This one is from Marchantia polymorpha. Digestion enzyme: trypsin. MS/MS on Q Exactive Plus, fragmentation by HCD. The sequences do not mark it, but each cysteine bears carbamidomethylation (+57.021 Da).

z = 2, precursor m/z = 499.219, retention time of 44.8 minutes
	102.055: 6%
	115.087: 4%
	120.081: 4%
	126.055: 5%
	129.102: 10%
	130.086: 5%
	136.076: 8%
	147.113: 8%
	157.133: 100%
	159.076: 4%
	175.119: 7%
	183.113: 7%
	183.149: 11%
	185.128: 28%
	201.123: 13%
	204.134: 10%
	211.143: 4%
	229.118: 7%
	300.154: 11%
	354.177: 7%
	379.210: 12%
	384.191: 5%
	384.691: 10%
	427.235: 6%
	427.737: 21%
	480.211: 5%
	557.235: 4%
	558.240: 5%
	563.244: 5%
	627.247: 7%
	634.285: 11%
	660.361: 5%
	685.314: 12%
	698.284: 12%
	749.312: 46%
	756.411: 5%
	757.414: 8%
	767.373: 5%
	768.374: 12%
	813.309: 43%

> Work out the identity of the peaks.
147.113 -> y1 +K; 204.134 -> y2 +G; 480.211 -> y4 +M(ox)E; 627.247 -> y5 +M(ox); 698.284 -> y6 +A; 813.309 -> y7 +D; 185.128 -> b2 +AL; 300.154 -> b3 +D; 129.102 -> y1-H2O; 130.086 -> y1-NH3; 563.244 -> y5-CH4SO; 634.285 -> y6-CH4SO; 749.312 -> y7-CH4SO; 157.133 -> a2; 201.123 -> internal LD-CO; 229.118 -> internal LD; 102.055 -> Imm-E

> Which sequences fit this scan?
1. ALDAM(ox)M(ox)EGK | confident, 99%

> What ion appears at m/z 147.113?
The signal at m/z 147.113 corresponds to y1, namely the last residue (K), charge 1+.

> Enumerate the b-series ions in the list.
b2 and b3.

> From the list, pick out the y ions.
y1, y2, y4, y5, y6 and y7.